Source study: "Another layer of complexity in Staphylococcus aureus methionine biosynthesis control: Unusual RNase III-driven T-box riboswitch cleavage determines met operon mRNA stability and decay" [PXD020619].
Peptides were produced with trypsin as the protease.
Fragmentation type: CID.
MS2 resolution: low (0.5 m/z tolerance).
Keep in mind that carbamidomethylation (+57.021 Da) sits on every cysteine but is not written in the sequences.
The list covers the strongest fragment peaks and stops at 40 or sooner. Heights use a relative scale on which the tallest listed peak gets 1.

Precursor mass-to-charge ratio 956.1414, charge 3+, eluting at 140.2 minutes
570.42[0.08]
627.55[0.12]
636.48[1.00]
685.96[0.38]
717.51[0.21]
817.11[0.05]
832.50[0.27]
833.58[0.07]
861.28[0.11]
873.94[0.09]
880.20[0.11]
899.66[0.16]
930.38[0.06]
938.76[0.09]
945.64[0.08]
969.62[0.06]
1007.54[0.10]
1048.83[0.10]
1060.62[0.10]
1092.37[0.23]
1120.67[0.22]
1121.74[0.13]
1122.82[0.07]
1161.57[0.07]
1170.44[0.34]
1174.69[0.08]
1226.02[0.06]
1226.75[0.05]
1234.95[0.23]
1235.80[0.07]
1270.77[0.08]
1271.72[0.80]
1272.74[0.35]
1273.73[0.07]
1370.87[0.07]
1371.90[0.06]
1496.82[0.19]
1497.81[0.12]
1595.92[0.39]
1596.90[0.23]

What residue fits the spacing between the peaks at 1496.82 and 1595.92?
The separation is 99.10, consistent with valine (V) at residue mass 99.07.

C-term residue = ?
Arginine (R).

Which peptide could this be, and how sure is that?
GIDIEGVSHVINFDVPNDIDFFTHR[Label:13C(6)15N(4)]
Match probability: 99%

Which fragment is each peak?
- 636.48: y10^2+
- 1271.72: y10
- 1595.92: b15
- 685.96: y11^2+
- 1272.74: y10 isotope
- 1170.44: y20^2+
- 832.50: y6
- 1234.95: y21^2+
- 1092.37: y18^2+
- 1596.90: b15 isotope
- 1120.67: b11
- 717.51: y5
- 1496.82: b14
- 899.66: y23^3+
- 1121.74: b11 isotope
- 1497.81: b14 isotope
- 861.28: y22^3+
- 1007.54: b10
- 1060.62: y8
- 1048.83: y17^2+
- 873.94: y14^2+
- 1174.69: y9
- 945.64: y7
- 570.42: y4
- 833.58: y6 isotope
- 1370.87: y11
- 930.38: y15^2+
- 1371.90: y11 isotope
- 817.11: y13^2+